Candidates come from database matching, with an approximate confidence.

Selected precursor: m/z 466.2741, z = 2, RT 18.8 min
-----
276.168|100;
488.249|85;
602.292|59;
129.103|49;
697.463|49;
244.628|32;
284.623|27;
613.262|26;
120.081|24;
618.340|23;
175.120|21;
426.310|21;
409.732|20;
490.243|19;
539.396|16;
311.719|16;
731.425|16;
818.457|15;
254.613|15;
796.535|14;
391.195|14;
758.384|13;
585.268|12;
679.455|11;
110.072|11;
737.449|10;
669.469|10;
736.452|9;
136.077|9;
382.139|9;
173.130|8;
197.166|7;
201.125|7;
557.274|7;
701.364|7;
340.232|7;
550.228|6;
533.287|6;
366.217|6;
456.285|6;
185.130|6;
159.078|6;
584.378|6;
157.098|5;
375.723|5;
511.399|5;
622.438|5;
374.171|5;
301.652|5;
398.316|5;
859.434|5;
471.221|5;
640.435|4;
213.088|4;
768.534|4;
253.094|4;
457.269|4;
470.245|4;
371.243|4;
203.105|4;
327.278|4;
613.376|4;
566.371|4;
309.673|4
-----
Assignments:
y1	175.120
y3	490.243
y4	618.340
y4 2+	309.673
y5	731.425
y5 2+	366.217
y6	818.457
y6 2+	409.732
b2	201.125
a2	173.130
precursor-H2O 2+	457.269
Sequence: LSLKWER
Confidence: very high, 98%
Mods: none | Molecular formula: C43H70N12O11 | Monoisotopic mass: 930.5287 Da | Explained intensity: 16% | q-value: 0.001 | Measured neutral mass: 930.534 Da
Further peaks fit a co-eluting peptide: KILALTGVNPDTR (3+, m/z 466.61): y2 276.168, y3 391.195, b4 426.310, y4 488.249, b5 539.396, y5 602.292, b7 697.463, y6 701.364, y7 758.384, b8 796.535, y8 859.434

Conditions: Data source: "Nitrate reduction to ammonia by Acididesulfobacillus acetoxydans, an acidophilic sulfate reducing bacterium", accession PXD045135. Species sampled: Acididesulfobacillus acetoxydans. Experimental condition: strain: DSM 29876; material: cells; medium: anoxic basal medium with glycerol and yeast extract; time: mid-exponential phase; treatment: nitrate as electron acceptor (20 mM nitrate). The protease here was trypsin. Fragmentation by HCD; spectra measured on Orbitrap Exploris 480.